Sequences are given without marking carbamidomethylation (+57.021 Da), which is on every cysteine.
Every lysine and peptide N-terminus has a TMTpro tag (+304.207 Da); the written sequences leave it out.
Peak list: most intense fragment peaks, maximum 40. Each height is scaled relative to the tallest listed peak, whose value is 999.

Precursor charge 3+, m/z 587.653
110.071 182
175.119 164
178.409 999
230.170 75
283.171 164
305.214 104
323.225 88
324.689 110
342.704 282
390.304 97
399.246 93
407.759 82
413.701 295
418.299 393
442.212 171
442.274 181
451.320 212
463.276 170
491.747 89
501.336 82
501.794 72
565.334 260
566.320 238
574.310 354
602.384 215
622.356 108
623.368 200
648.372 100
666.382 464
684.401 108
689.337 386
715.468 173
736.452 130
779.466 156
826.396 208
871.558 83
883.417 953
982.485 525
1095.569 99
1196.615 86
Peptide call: LM[Oxidation]TLVGHDNWVR (confidence 99%)
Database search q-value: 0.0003
Protein's organism: Homo sapiens
Precursor neutral mass: 1759.937 Da
Cleavage: one end was not made by the enzyme
Residues whose order the peaks leave open: N9-V11
Annotation: 883.42 -> y7+; 982.49 -> y8+; 666.38 -> b3+; 418.30 -> b1+; 689.34 -> y5+; 574.31 -> y4+; 413.70 -> y6++; 565.33 -> b2+; 566.32 -> p-CH4SO+++; 602.38 -> b3-CH4SO+; 826.40 -> y6+; 110.07 -> Imm-H; 715.47 -> b4-CH4SO+; 442.21 -> y7++; 175.12 -> y1+; 779.47 -> b4+; 305.21 -> intact tag; 648.37 -> b3-H2O+; 1095.57 -> y9+; 390.30 -> a1+; 491.75 -> y8++; 1196.62 -> y10+; 871.56 -> b6-CH4SO+; 501.34 -> b2-CH4SO+

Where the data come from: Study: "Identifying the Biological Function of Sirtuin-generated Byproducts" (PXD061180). Sample: Homo sapiens. Sample conditions: strain: HCT116; material: cell lysate; extract: soluble fraction after 48-58 °C heat gradient; multiplexed treatments: water control, O-acetyl-ADP-ribose, ADP-ribose, nicotinamide, NAD, AMP (1 mM each). Proteins were cut into peptides with trypsin. Recorded with HCD fragmentation (instrument: Orbitrap Fusion Lumos).